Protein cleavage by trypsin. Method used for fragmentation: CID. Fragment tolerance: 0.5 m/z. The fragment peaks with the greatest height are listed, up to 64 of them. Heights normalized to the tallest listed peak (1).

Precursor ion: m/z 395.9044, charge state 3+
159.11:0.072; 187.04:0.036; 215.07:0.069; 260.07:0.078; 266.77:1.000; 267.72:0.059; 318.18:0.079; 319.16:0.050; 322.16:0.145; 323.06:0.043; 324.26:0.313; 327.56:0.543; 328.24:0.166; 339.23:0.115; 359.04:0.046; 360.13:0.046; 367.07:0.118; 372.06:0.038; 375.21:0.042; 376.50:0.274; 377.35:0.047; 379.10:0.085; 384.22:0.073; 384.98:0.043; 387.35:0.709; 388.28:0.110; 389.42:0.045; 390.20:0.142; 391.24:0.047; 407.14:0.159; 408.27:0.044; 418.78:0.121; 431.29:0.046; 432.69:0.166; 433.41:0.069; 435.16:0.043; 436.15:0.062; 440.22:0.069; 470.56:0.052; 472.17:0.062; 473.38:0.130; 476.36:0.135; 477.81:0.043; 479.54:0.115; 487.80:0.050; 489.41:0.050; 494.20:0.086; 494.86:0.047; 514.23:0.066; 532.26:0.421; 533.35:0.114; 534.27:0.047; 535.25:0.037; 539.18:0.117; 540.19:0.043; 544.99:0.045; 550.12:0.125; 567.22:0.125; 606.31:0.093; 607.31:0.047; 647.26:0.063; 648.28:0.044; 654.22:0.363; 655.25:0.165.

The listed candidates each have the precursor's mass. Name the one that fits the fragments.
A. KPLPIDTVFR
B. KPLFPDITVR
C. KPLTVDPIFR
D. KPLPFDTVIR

KPLTVDPIFR, option C.

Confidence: 0.99
Ions assigned: 322.16 y(2), 435.16 y(3), 532.26 y(4), 266.77 y(4) 2+, 647.26 y(5), 324.26 y(5) 2+, 339.23 b(3), 440.22 b(4), 539.18 b(5), 654.22 b(6), 327.56 b(6) 2+, 376.50 b(7) 2+, 432.69 b(8) 2+, 514.23 y(4)-H2O, 390.20 p-H2O 3+, 533.35 y(4) M+1, 540.19 b(5) M+1, 655.25 b(6) M+1